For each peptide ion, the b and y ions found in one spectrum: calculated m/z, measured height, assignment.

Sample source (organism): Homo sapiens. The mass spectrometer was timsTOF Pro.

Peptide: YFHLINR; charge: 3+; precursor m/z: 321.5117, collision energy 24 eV
289.162 15 y2
326.698 18 y5++
402.246 63 y3
448.198 20 b3
515.330 100 y4
652.389 16 y5

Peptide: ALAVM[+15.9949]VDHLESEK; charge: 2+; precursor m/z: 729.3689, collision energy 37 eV
256.166 100 b3
276.155 69 y2
355.234 64 b4
363.187 46 y3
492.230 63 y4
502.269 29 b5
601.338 28 b6
605.314 71 y5
716.365 29 b7
742.373 61 y6
853.424 11 b8
857.400 56 y7
956.468 66 y8
966.508 41 b9
1095.550 59 b10
1103.504 39 y9
1202.572 13 y10
1273.609 10 y11
1311.625 39 b12

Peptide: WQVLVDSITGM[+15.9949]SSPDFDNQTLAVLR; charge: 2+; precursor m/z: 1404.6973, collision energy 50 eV
288.203 71 y2
315.145 64 b2
387.271 100 y3
414.214 79 b3
458.309 60 y4
527.298 55 b4
571.393 82 y5
626.366 46 b5
672.440 26 y6
741.393 25 b6
800.499 12 y7
828.425 60 b7
914.542 12 y8
941.509 34 b8
1042.557 39 b9
1099.578 45 b10
1176.637 27 y10
1246.614 57 b11
1291.664 28 y11
1420.678 36 b13